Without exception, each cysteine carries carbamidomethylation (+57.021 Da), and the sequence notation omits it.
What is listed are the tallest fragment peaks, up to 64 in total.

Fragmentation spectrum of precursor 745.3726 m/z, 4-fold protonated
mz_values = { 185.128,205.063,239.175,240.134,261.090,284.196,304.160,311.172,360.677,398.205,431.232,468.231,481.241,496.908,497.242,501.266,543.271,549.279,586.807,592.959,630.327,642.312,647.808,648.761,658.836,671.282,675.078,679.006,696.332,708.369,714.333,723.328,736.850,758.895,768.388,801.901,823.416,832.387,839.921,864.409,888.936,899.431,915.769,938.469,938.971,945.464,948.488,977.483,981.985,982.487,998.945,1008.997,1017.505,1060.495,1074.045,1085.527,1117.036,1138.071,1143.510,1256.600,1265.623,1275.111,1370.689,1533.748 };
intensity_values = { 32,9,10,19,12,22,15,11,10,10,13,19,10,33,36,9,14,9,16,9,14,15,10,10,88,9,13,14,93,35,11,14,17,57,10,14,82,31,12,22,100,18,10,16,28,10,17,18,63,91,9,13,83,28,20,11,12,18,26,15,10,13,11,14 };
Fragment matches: y2 (304.160), y11(2+) (586.807), y12(2+) (630.327), y13(2+) (658.836), y14(2+) (708.369), y15(2+) (758.895), y16(2+) (823.416), y16(3+) (549.279), y17(2+) (888.936), y17(3+) (592.959), y18(2+) (938.469), y19(2+) (981.985), y20(2+) (1017.505), y21(2+) (1074.045), y22(2+) (1138.071), b2 (185.128), b3 (284.196), b4 (431.232), b8 (832.387), b9 (945.464), y20-NH3(2+) (1008.997), y25-H2O(2+) (1265.623), b8-CH4SO (768.388), b11-H2O (1085.527), internal-M(+15.99)G (205.063), internal-ME (261.090), y18(2+) 13C (938.971), y19(2+) 13C (982.487)
Likeliest peptide: IAVM(+15.99)GSEQLASVMETVGSGKGENGGLRER
How sure: 99%
Theoretical neutral mass: 2977.4597 Da; Matched intensity: 59%; Bond coverage: 16 of 28; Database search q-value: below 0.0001; Observed mass: 2977.461 Da

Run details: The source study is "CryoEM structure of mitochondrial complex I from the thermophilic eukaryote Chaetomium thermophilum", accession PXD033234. Sample origin: Thermochaetoides thermophila. Protein cleavage by trypsin. Acquisition: HCD on Orbitrap Fusion Lumos.